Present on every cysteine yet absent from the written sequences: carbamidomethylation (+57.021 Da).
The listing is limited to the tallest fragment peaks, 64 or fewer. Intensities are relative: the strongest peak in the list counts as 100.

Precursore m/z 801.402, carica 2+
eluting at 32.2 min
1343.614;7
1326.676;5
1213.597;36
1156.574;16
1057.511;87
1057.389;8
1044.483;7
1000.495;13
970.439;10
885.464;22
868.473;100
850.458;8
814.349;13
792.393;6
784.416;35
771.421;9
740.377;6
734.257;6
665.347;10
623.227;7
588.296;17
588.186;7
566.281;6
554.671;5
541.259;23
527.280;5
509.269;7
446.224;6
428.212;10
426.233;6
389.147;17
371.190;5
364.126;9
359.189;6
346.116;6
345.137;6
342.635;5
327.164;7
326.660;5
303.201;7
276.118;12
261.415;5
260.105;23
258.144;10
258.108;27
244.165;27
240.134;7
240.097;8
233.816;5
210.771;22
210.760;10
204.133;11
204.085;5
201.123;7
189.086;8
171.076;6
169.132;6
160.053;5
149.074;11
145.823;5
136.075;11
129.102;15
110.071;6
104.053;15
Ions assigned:
| m/z | ion |
|---|---|
| 244.165 | y2 |
| 359.189 | y3 |
| 588.296 | y5 |
| 784.416 | y7 |
| 885.464 | y8 |
| 1000.495 | y9 |
| 1057.511 | y10 |
| 1156.574 | y11 |
| 1213.597 | y12 |
| 1326.676 | y13 |
| 189.086 | b2 |
| 276.118 | b3 |
| 446.224 | b5 |
| 129.102 | y1-H2O |
| 171.076 | b2-H2O |
| 258.108 | b3-H2O |
| 371.190 | b4-H2O |
| 428.212 | b5-H2O |
| 527.280 | b6-H2O |
| 792.393 | prec-H2O^2 |
| 201.123 | internal SL |
| 240.134 | internal SLG-H2O |
| 258.144 | internal SLG |
| 345.137 | internal TQD |
| 426.233 | internal PVTQ |
| 541.259 | internal PVTQD |
Top candidate: TSSLGVGDTPVTQDPK (0.99)
Modified residues: none
Explained intensity: 50%
Cleavages seen: 11 of 15

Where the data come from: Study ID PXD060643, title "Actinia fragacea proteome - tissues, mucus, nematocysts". Species of origin: Actinia fragacea. Experimental condition: extract: SDT buffer protein extract, trypsin digest. Digest: trypsin. For these measurements the instrument was Q Exactive HF.